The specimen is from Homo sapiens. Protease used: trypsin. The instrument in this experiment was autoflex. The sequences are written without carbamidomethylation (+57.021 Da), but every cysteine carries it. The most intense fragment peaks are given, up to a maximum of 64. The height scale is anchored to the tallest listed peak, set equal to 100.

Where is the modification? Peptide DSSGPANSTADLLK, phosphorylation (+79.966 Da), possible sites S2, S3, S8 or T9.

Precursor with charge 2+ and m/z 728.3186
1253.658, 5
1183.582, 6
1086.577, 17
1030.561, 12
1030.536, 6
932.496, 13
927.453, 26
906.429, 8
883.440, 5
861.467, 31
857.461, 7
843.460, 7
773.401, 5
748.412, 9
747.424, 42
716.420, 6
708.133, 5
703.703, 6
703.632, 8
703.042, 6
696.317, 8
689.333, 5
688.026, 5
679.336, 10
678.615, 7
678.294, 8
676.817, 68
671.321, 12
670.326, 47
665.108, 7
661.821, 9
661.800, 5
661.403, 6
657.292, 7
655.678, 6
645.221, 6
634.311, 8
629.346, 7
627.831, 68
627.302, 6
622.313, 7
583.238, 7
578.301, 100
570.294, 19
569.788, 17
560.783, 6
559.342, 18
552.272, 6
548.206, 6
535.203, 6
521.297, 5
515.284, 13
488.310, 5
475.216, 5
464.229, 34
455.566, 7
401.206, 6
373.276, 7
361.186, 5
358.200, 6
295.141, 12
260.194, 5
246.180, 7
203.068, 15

ion(s): b2 at 203.068 and y12 2+ at 627.302 | fits: S3 | does not fit: S2. ion(s): y7 at 747.424, y8 at 861.467 and y11 at 1086.577 | fits: S3 | does not fit: S8. The ions y7 at 747.424, y8 at 861.467 and y11 at 1086.577 fit S3 and not T9. The peptide is DSS[+79.9663]GPANSTADLLK, with the modification on S3.

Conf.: probable
Interpreted peaks: y2 260.194 | y3 373.276 | y4 488.310 | y5 559.342 | y7 747.424 | y8 861.467 | y9 932.496 | y10 2+ 515.284 | y11 1086.577 | y12 2+ 627.302 | b2 203.068 | y8-H2O 843.460 | y12-H3PO4 2+ 578.301 | y13-H2O 2+ 661.800 | parent-H3PO4 2+ 679.336 | internal TADL 401.206